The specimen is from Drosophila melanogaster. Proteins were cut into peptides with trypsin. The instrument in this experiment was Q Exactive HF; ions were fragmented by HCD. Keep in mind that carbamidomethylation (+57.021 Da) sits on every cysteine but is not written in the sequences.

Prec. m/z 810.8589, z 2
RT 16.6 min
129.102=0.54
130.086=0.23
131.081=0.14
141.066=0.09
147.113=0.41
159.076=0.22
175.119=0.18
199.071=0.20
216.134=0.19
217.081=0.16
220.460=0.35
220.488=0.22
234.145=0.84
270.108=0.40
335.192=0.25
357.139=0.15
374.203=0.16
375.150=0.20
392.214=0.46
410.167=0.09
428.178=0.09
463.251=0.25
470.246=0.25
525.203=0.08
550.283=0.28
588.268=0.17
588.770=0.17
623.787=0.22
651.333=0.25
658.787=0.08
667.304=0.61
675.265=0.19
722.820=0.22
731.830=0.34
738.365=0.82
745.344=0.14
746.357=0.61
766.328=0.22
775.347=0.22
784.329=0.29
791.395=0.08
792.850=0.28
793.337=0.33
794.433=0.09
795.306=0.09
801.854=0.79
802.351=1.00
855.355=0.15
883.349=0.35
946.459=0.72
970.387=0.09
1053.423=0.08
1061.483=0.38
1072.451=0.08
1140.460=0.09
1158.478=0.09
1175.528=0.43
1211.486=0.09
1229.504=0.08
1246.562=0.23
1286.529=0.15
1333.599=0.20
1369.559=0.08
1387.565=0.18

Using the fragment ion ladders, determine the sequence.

The precursor m/z of 810.8589 at charge 2+ translates to a neutral mass of 1619.703 Da.

y ions read from the C-terminal end; the starting point is water plus a proton (19.018):
y1 147.113: +128.095 = K
y2 234.145: +87.032 = S
y3 335.192: +101.047 = T
y4 392.214: +57.022 = G
y5 463.251: +71.037 = A
y6 550.283: +87.032 = S
y7 651.333: +101.050 = T
y8 738.365: +87.032 = S
y10 946.459: +208.094 = tentatively A + H, order unknown
y11 1061.483: +115.024 = D
y12 1175.528: +114.045 = N
y13 1246.562: +71.034 = A
y14 1333.599: +87.037 = S
Subtracting the last y ion from MH+: 287.11 = tentatively T + W, order unknown

We read the b series from the N-terminus, starting from a proton (1.007):
b2 159.076: +158.069 = tentatively A + S, or G + T, order unknown
b4 375.150: +216.074 = tentatively D + T, or E + S, order unknown
b ion 675.265: +300.115 = tentatively H + Y, or N + W, order unknown
b ion 883.349: +208.084 = tentatively A + H, order unknown
b ion 970.387: +87.038 = S
b ion 1229.504: +259.117 = tentatively C(+57.02) + V, or K + M, or M + Q, order unknown
b ion 1286.529: +57.025 = G
b ion 1387.565: +101.036 = T
Taking water and the last b ion from MH+ leaves 215.13 = tentatively K + S, order unknown

From b 159.076, y 1333.599 and the neutral mass: 129.04 = E

Result: <gap 158.069>ESAND<gap 208.084>STSAGTSK, incomplete where a mass is shown.

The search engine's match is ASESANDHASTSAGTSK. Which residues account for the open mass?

158.069 Da is AS, whose residues add up to 158.069.
208.084 Da is HA, whose residues add up to 208.096.
The whole peptide comes to 1619.702 Da, against 1619.703 measured.

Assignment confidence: very high
Interpreted peaks: 129.102 is y1-H2O, 130.086 is y1-NH3, 131.081 is a2, 141.066 is b2-H2O, 147.113 is y1, 159.076 is b2, 199.071 is SE-H2O internal, 216.134 is y2-H2O, 217.081 is SE internal, 234.145 is y2, 270.108 is b3-H2O, 335.192 is y3, 357.139 is b4-H2O, 374.203 is y4-H2O, 375.150 is b4, 392.214 is y4, 428.178 is b5-H2O, 463.251 is y5, 550.283 is y6, 588.268 is y12^2+, 588.770 is y12^2+ isotope, 623.787 is y13^2+, 651.333 is y7, 658.787 is y14-NH3^2+, 667.304 is y14^2+, 675.265 is b7, 722.820 is y15-H2O^2+, 731.830 is y15^2+, 738.365 is y8, 766.328 is y16-H2O^2+, 775.347 is y16^2+, 791.395 is y9-H2O, 801.854 is p-H2O^2+, 802.351 is p-NH3^2+, 855.355 is a9, 883.349 is b9, 946.459 is y10, 970.387 is b10, 1053.423 is b11-H2O, 1061.483 is y11, 1140.460 is b12-H2O, 1175.528 is y12, 1211.486 is b13-H2O, 1229.504 is b13, 1246.562 is y13, 1286.529 is b14, 1333.599 is y14, 1369.559 is b15-H2O, 1387.565 is b15